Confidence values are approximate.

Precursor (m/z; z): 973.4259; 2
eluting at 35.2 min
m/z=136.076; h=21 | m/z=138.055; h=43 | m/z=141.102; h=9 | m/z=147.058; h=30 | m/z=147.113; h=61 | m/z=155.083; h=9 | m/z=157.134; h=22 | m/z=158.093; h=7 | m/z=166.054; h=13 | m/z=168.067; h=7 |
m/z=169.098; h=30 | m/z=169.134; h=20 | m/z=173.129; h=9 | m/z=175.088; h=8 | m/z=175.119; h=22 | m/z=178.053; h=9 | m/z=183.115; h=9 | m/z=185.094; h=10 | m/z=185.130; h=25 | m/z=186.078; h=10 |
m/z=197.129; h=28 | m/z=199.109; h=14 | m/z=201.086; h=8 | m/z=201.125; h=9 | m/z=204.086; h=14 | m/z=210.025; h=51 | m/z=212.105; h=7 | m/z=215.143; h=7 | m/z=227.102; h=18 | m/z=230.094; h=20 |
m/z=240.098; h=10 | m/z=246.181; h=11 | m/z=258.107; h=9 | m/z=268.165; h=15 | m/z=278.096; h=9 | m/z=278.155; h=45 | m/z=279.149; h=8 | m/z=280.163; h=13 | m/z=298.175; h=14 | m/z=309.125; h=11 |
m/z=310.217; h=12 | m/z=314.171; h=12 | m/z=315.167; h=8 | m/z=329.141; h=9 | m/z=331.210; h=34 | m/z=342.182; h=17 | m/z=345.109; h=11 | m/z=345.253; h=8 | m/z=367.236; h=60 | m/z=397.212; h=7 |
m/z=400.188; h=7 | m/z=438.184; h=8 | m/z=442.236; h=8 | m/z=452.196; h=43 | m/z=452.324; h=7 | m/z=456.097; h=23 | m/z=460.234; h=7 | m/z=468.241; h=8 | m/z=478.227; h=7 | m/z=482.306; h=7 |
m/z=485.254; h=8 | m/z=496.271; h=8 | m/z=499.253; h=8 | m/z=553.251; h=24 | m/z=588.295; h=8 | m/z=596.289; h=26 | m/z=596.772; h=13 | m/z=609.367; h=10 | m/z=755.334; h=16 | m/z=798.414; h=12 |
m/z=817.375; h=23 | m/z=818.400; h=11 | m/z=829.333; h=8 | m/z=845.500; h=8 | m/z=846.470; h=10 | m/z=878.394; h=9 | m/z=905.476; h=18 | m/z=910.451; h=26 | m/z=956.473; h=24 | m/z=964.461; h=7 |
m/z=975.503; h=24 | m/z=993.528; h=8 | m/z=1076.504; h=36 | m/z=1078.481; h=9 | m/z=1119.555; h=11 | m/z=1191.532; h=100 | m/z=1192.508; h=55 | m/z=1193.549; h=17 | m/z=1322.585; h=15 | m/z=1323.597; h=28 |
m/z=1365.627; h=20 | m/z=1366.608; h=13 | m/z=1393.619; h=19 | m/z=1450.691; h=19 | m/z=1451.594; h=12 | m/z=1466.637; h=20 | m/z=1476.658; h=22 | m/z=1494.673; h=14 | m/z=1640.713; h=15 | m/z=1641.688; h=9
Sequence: LAEQAERYDDMATC(+71.04)MK
ID confidence: 0.90
Modified residues: propionamide on C14
Formula: C79H128N22O29S3
Monoisotopic mass: 1944.8380 Da
Error: -0.4 ppm
Intensity explained: 30%
Bonds covered: 11 of 15
Protein match: 14-3-3 protein theta (Ywhaq, P68254)
Matched peaks: 136.08 -> imm(Y), 147.11 -> y(1)+, 157.13 -> a(2)+, 185.13 -> b(2)+, 278.16 -> y(2)+, 314.17 -> b(3)+, 400.19 -> internal-AEQA, 442.24 -> b(4)+, 452.20 -> y(3)+, 553.25 -> y(4)+, 755.33 -> y(6)+, 798.41 -> b(7)+, 1076.50 -> b(9)+, 1191.53 -> b(10)+, 1322.59 -> b(11)+, 1365.63 -> a(12)+, 1393.62 -> b(12)+, 1476.66 -> b(13)-H2O+, 1494.67 -> b(13)+

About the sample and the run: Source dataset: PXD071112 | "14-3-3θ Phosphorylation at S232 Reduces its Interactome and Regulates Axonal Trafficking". Species sampled: Mus musculus. Sample conditions: material: cerebral cortex; genotype: Cre control; sex: female; time: 3 months of age; extract: anti-14-3-3θ immunoprecipitation. Proteolysis: trypsin. Instrument: LTQ Orbitrap Velos, HCD.